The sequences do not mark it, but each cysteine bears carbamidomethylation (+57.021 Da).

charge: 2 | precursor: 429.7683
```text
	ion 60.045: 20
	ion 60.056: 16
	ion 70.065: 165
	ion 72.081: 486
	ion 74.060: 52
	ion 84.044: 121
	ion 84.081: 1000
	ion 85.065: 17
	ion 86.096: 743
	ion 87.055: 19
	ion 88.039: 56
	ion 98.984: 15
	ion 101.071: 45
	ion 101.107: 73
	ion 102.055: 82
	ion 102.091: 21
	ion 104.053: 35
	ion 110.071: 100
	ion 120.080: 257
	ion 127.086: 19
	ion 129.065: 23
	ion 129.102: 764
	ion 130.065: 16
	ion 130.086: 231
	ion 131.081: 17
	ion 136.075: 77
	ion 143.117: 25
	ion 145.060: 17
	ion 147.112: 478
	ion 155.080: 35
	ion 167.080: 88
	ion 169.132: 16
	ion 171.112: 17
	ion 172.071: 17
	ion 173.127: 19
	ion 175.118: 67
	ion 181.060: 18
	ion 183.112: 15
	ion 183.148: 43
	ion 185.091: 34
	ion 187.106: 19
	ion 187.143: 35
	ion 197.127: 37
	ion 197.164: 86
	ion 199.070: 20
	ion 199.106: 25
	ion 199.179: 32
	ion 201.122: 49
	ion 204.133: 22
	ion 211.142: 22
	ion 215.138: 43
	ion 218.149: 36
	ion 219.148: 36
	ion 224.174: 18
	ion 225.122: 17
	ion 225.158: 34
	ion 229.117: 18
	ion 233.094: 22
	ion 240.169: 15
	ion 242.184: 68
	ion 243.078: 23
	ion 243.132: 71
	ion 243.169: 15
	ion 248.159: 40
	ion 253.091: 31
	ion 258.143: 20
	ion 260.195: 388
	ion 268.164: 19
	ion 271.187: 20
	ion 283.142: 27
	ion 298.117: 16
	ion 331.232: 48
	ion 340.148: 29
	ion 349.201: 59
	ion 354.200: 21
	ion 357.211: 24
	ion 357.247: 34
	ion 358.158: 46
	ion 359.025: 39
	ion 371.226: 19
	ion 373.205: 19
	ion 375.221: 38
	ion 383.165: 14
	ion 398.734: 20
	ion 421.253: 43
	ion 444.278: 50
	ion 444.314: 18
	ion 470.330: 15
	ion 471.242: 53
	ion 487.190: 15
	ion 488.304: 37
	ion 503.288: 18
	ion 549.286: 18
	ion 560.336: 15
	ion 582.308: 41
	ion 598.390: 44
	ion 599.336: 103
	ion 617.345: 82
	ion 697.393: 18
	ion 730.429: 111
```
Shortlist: {"KLELDLK": "45%", "KIELDIK": "45%"}
Observed mass: 857.522 Da
Ions assigned (first sequence): y1 147.11, y2 260.20, y3 375.22, y4 488.30, y5 617.35, y6 730.43, b2 242.18, b3 371.23, b5 599.34, y1-H2O 129.10, y1-NH3 130.09, y2-NH3 243.17, y3-H2O 357.21, b2-H2O 224.17, b2-NH3 225.16, b3-NH3 354.20, b5-NH3 582.31, a1 101.11, precursor-NH3 2+ 421.25, int ELD-H2O 340.15, int ELD 358.16, int LELD 471.24, imm. E-H2O 84.04, imm. K-NH3 84.08, imm. L/I 86.10, imm. D 88.04, imm. E 102.06

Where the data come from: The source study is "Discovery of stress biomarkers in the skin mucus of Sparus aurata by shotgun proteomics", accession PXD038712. Source species: Sparus aurata. Recorded for this sample: material: skin mucus; treatment: hypoxia. Peptides were produced with trypsin as the protease. The experiment used Q Exactive as its mass spectrometer.